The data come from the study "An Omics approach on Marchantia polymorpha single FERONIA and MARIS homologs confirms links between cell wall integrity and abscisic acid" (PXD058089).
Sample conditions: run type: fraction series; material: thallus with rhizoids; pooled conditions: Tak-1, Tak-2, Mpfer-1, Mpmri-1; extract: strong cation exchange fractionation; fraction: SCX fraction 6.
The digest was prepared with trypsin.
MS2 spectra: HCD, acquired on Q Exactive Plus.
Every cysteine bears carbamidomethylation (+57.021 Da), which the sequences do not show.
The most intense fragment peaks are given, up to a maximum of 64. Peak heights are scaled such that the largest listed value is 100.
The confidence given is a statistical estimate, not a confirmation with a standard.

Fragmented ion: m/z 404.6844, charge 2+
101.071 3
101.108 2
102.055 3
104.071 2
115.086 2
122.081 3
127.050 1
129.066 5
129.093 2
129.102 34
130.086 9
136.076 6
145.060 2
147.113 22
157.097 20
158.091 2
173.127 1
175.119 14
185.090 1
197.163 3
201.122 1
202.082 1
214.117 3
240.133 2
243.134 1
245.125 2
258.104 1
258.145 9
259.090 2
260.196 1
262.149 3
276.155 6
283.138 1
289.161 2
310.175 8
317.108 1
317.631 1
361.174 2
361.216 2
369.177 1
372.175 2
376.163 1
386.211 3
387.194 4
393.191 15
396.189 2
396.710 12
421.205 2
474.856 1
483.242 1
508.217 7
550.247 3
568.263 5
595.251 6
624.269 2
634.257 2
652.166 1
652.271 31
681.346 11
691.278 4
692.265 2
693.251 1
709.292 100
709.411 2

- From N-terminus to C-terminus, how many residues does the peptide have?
  Residues: 8.

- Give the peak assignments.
  709.29 y7 | 129.10 a2 | 652.27 y6 | 157.10 b2 | 393.19 y3 | 175.12 y1 | 508.22 y4 | 595.25 y5 | 691.28 y7-H2O | 214.12 b3 | 262.15 y2 | 692.27 y7-NH3 | 158.09 y1-NH3 | 245.13 y2-NH3 | 145.06 GS internal | 127.05 GS-H2O internal | 317.63 y6-H2O(2+) | 376.16 y3-NH3 | 283.14 b4-H2O | 202.08 GGS internal | 317.11 GGSD internal

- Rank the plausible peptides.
  VGGSDMSR
Estimated probability: 99%
Also possible: none close

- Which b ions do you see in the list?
  b2 and b3.

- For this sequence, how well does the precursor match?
  Against the calculated m/z of 404.6845, the error is -0.3 ppm.

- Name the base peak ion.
  The ion y7 gives the peak at m/z 709.292; it corresponds to the last 7 residues (GGSDMSR), charge 1+.

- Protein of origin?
  VHS domain-containing protein (AXG93_638s1330, A0A176W539), residues 224 to 231; number of other genes with the same peptide: 1.